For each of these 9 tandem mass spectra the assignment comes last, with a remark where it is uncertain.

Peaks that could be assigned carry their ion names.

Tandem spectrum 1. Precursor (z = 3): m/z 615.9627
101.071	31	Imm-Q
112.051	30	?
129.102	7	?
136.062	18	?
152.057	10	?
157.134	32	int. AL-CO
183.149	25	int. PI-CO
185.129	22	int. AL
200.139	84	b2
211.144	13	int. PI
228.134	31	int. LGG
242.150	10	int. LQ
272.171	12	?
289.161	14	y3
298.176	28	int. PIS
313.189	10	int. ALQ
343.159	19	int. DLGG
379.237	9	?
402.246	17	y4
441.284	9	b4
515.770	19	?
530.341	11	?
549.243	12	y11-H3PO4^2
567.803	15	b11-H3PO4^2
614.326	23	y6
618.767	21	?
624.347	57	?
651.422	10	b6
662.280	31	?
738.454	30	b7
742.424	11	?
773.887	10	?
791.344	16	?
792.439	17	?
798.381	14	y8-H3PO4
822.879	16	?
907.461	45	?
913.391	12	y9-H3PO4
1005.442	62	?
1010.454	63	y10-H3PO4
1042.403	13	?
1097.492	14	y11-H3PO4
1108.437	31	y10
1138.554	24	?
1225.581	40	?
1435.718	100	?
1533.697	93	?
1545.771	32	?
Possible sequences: {"KALQPISPDDS[Phospho]PDLGGR": "high, 99%"}

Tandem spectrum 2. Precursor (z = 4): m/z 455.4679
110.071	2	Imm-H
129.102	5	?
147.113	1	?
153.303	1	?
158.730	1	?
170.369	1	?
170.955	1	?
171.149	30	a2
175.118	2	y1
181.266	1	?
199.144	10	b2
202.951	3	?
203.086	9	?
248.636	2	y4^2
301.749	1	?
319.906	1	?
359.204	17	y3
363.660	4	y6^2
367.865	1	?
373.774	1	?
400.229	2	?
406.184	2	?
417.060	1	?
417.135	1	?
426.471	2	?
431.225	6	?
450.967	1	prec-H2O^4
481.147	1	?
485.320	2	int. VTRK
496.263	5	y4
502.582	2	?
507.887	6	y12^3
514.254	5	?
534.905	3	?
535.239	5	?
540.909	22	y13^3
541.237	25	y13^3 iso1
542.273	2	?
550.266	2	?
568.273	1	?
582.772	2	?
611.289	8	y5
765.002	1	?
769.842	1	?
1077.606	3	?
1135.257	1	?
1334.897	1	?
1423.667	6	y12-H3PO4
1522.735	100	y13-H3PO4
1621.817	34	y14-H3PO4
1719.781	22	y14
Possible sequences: {"VVVTRKS[Phospho]QDDDHPSR": "medium, 65%", "VVVT[Phospho]RKSQDDDHPSR": "very low, 35%"}

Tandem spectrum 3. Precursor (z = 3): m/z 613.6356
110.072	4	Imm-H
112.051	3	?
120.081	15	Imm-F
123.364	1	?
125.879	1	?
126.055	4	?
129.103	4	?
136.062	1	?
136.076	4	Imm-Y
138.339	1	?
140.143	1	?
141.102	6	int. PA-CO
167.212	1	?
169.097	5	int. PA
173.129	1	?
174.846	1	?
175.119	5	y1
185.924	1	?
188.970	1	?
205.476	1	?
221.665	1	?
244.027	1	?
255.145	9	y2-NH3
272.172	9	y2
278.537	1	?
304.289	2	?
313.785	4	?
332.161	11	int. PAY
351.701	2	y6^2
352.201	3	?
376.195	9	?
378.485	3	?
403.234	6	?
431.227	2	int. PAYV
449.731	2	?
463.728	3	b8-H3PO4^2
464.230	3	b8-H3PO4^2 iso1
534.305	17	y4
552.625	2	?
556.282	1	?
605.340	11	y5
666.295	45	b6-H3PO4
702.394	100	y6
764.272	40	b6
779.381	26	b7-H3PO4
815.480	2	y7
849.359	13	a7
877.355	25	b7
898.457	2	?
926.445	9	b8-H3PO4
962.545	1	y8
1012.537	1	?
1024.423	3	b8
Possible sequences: {"TRSS[Phospho]HDLFIPAYVPR": "low, 45%", "TRS[Phospho]SHDLFIPAYVPR": "very low, 35%", "T[Phospho]RSSHDLFIPAYVPR": "very low, 20%"}

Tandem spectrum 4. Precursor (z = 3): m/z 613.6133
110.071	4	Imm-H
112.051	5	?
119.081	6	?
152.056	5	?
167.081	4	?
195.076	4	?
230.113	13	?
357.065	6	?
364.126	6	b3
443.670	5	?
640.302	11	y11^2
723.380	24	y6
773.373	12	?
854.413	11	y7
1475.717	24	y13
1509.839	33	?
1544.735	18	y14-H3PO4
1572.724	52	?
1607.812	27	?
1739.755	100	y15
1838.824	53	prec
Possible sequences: {"VPS[Phospho]PVNSSHMSISNFR": "fairly high, 85%"}

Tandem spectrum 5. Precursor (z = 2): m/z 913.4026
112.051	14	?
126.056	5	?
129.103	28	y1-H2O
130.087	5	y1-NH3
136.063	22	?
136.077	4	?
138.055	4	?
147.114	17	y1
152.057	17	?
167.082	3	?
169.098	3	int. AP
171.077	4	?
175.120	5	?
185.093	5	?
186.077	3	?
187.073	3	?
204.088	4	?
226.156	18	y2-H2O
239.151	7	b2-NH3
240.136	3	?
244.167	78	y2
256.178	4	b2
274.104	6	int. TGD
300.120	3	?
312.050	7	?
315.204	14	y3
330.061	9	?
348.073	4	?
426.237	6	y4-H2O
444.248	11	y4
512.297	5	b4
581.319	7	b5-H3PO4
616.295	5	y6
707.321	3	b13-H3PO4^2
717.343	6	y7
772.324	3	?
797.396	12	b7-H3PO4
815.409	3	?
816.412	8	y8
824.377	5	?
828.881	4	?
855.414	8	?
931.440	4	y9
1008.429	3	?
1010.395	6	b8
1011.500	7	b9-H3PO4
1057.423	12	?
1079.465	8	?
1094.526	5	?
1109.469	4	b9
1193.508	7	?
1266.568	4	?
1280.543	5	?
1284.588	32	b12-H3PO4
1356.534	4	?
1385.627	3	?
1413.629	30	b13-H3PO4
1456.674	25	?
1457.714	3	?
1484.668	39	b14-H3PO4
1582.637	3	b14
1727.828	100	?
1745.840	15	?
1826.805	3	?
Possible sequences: {"VRQQS[Phospho]TDDVTGDEAPK": "medium, 80%", "VRQQST[Phospho]DDVTGDEAPK": "very low, 15%"}

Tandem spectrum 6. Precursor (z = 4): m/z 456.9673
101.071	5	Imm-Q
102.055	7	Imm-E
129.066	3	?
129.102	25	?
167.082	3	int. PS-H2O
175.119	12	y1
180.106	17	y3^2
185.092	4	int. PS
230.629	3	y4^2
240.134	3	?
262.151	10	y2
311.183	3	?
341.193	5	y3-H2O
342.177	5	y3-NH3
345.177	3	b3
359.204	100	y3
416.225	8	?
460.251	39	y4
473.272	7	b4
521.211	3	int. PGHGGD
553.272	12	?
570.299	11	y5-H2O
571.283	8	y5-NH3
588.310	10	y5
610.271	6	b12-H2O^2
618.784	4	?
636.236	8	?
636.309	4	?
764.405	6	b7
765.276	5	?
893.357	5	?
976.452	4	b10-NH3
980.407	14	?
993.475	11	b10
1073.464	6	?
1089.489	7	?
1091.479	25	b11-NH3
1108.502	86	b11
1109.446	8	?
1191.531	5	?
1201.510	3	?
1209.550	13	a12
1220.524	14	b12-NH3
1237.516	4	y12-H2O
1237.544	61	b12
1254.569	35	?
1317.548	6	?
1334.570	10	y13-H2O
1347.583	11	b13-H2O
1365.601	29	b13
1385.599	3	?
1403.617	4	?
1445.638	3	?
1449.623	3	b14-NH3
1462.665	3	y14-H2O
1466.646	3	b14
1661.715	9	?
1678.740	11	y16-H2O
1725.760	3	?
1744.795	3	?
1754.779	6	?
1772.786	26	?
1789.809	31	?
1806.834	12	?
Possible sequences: {"KSEKPGHGGDDEQTPSR": "high, 99%"}

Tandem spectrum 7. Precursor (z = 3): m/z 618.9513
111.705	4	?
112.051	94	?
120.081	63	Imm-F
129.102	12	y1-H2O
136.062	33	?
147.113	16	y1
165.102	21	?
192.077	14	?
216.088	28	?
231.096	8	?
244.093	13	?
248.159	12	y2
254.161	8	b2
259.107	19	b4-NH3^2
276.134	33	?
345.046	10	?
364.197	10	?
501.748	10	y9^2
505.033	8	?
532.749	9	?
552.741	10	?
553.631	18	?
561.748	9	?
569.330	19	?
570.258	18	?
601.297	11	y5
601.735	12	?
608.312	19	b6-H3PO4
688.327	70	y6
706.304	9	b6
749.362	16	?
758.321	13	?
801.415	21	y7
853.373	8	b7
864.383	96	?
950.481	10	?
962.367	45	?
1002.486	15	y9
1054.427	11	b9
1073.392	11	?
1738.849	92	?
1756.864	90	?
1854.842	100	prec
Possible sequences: {"RPLS[Phospho]DGFSNLSSHETK": "high, 99%"}

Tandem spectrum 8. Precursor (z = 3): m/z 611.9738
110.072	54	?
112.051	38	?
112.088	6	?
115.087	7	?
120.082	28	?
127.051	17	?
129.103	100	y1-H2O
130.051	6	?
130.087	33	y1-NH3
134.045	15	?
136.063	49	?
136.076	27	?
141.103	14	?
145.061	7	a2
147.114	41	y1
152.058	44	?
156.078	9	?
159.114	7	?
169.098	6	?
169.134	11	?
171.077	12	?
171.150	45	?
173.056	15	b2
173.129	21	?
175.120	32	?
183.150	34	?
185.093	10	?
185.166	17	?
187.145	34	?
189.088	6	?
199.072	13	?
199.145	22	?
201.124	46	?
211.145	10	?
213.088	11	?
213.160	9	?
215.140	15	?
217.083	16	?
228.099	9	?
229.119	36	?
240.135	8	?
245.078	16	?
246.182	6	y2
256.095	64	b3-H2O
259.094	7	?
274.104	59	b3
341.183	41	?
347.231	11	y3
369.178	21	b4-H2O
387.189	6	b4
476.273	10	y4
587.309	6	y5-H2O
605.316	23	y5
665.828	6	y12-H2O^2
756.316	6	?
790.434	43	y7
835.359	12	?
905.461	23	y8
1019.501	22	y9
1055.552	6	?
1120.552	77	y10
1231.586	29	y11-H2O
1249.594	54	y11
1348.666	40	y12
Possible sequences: {"GDTLVVETNDGKEETVK": "high, 99%"}

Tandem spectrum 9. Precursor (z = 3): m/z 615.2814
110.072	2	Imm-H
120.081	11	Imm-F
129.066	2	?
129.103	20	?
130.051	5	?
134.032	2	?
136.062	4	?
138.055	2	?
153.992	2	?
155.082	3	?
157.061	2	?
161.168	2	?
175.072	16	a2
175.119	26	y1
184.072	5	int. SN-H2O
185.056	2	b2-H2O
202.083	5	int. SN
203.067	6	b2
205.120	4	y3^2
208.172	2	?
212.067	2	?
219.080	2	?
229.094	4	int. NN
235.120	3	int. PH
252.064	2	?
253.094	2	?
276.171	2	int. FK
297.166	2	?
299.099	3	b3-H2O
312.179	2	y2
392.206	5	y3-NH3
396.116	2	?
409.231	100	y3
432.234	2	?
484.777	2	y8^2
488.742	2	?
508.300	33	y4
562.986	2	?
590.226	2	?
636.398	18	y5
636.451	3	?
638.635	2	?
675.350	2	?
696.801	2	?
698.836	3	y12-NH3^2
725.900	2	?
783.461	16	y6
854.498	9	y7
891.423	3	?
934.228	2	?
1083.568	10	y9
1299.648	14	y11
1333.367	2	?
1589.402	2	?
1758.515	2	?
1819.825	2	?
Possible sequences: {"DSNNNSEDNAFKVPHR": "high, 99%"}

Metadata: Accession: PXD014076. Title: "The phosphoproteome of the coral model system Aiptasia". Source organism: Exaiptasia diaphana. Phosphoproteomics of the sea anemone Aiptasia comparing aposymbiotic (symbiont-free) and symbiotic anemones. Recorded for this sample: material: whole anemones; extract: TiO2 phosphopeptide enrichment after high pH fractionation. Digestion protease: trypsin. Where isotope peaks gave a fragment's charge, it was converted to its singly charged m/z.